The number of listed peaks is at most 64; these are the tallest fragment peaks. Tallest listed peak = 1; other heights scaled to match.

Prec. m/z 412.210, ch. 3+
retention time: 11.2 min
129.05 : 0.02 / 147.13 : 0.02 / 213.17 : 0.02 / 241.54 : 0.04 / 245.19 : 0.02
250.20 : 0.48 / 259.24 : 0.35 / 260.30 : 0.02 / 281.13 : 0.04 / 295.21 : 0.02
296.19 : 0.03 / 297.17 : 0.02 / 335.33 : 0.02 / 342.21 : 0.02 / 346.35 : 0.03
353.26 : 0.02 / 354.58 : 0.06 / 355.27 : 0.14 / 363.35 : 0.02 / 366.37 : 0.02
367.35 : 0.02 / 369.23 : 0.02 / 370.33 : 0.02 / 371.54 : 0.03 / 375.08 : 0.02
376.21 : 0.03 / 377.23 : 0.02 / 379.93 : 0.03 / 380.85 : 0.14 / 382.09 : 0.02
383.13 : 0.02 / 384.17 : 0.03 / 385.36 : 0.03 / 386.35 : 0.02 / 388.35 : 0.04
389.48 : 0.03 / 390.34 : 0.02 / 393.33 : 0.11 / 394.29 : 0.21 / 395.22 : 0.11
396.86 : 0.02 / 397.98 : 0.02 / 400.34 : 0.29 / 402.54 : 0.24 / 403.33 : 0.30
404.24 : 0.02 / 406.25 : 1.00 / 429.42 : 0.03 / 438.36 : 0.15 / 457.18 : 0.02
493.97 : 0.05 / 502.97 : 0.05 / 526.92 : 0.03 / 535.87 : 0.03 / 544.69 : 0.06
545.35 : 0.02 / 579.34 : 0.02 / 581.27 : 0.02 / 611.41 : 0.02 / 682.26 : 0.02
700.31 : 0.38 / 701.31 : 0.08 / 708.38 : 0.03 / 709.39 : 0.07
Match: ETEDKDEKLK (0.99)
Mods: none
Elemental formula: C51H87N13O22
Bonds covered: 6 of 9
Organism: Clostridioides difficile
Order not fixed by the main ion series: E1-T2, K5-D6, K8-L9
Peaks accounted for: y1 = 147.13, b2-H2O = 213.17, y4^2 = 259.24, y6^2 = 380.85, y3 = 388.35, p-H2O^3 = 406.25, y7^2 = 438.36, b4-H2O = 457.18, y8^2 = 502.97, b6-H2O = 700.31, b6-H2O 13C = 701.31

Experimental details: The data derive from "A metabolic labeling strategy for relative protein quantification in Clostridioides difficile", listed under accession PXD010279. The sample material stems from Clostridioides difficile 630. Sample details: strain: 630Δerm; material: cells; extract: cytosolic protein fraction; medium: brain heart infusion (BHI) complex medium; time: late exponential phase; internal standard: 15N-labelled cells grown on 15N-CDCM. Digest: trypsin. MS/MS on LTQ Orbitrap Velos, fragmentation by CID. The fragment scans are low resolution (about ±0.5 m/z).